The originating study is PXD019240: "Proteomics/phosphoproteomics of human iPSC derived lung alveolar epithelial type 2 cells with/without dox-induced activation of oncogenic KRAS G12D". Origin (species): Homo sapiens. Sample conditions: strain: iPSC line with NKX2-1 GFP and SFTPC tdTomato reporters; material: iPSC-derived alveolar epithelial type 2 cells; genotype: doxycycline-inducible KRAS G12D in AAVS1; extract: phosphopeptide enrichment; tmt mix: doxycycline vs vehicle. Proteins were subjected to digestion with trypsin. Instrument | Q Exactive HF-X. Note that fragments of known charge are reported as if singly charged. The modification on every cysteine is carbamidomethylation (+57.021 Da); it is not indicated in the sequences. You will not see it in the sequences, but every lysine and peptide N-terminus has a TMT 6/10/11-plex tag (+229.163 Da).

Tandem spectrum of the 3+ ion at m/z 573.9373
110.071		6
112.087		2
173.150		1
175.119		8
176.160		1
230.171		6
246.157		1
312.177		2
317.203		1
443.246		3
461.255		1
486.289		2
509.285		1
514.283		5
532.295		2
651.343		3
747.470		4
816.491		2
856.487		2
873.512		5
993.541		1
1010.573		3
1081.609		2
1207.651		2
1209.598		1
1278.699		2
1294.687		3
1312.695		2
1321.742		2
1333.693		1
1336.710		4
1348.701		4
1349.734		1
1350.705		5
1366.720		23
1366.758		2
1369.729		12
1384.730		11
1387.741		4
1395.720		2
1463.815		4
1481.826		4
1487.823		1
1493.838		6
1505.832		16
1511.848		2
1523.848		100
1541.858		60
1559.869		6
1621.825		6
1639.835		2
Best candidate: SGS(+79.97)AHGS(+79.97)GKSAR - likely, 80%; or S(+79.97)GSAHGS(+79.97)GKSAR - long shot, 5%
The peaks do not settle the modification site.
From protein: Transformer-2 protein homolog beta (TRA2B, P62995)
Protein positions: 20-31
What each peak is (top candidate):
imm(H)	110.071
imm(R-NH3)	112.087
y1	175.119
intact tag	230.171
y2	246.157
b1	317.203
b3-H3PO4	443.246
b4-H3PO4	514.283
b5-H3PO4	651.343
y5	747.470
y6-H3PO4	816.491
y7-H3PO4	873.512
y8-H3PO4	1010.573
y9-H3PO4	1081.609